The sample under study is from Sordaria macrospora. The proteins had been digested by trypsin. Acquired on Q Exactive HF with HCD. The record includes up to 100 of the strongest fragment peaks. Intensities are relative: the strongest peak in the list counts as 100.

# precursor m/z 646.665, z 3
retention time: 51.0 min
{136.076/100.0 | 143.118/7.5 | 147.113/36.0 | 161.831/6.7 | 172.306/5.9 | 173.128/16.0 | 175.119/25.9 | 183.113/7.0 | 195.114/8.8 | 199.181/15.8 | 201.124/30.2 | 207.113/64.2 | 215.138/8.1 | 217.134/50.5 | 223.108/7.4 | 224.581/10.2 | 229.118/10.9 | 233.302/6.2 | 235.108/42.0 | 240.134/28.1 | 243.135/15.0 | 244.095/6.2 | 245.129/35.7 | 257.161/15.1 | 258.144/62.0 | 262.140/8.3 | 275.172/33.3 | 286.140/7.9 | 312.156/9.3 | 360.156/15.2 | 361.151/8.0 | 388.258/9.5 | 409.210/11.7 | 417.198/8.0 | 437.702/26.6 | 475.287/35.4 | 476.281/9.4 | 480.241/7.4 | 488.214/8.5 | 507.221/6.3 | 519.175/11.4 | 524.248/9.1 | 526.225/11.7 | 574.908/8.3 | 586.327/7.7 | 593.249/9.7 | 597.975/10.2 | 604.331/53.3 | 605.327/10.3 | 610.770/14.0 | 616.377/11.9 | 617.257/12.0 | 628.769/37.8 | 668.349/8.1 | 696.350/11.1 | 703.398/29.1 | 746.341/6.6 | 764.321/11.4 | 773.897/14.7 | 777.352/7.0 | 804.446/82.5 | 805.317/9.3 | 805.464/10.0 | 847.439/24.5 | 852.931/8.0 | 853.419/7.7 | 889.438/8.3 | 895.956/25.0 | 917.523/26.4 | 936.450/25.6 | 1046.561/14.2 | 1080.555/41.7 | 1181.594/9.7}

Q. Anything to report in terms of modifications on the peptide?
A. Modifications to report: none.

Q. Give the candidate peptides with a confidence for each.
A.
- FPFDQEKEITVESIQK 99%

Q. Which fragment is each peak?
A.
147.11 y1
173.13 internal TV-CO
183.11 internal TV-H2O
201.12 internal TV
215.14 internal IT
217.13 a2
229.12 internal VE
243.14 internal EI
244.10 internal DQ
245.13 b2
257.16 y2-H2O
258.14 y2-NH3
275.17 y2
360.16 internal PFD
388.26 y3
417.20 internal TVES
437.70 b7-H2O 2+
475.29 y4
488.21 internal PFDQ
507.22 b4
586.33 y5-H2O
604.33 y5
617.26 internal PFDQE
703.40 y6
764.32 b6
773.90 y13 2+
804.45 y7
847.44 y14 2+
895.96 y15 2+
917.52 y8
1046.56 y9